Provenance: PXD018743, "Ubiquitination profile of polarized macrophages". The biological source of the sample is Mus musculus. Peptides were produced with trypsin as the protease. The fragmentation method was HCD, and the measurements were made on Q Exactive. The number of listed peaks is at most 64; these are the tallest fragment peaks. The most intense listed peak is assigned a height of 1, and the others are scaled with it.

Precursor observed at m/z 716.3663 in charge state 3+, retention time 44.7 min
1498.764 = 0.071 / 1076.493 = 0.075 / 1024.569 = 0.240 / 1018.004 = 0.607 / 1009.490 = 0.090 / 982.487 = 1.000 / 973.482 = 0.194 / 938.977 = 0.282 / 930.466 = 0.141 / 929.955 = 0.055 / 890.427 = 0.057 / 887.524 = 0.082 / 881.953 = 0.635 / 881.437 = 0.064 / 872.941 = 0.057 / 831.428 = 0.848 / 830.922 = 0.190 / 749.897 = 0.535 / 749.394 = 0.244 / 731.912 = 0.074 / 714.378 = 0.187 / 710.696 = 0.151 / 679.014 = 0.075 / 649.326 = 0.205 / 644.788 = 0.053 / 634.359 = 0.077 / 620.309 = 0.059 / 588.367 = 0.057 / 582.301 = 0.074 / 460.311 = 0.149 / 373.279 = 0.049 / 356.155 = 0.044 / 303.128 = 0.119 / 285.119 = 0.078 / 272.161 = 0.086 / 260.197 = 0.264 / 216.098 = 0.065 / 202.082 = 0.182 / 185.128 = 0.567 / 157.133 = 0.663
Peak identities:
260.197 → y2 +LK
373.279 → y3 +I
460.311 → y4 +S
588.367 → y5 +Q
887.524 → y8 +AEV
1024.569 → y9 +H
749.394 → y12^2 +AC[Carbamidomethyl]K[GG]
830.922 → y13^2 +Y
881.437 → y14^2 +T
185.128 → b2 +IA
272.161 → b3 +S
872.941 → y14-NH3^2
929.955 → y15-NH3^2
973.482 → y16-NH3^2
157.133 → a2
710.696 → parent-NH3^3
285.119 → int(SNT-H2O)
303.128 → int(SNT)
First choice: IASNTYAC[Carbamidomethyl]K[GG]HAEVQSILK (confidence 99%)
Elemental formula: C92H151N27O30S
Calculated monoisotopic mass: 2146.0841 Da
Precursor neutral mass: 2146.077 Da
Residues the ladder does not order: I1-A2, A7-K9, A11-V13, L17-K18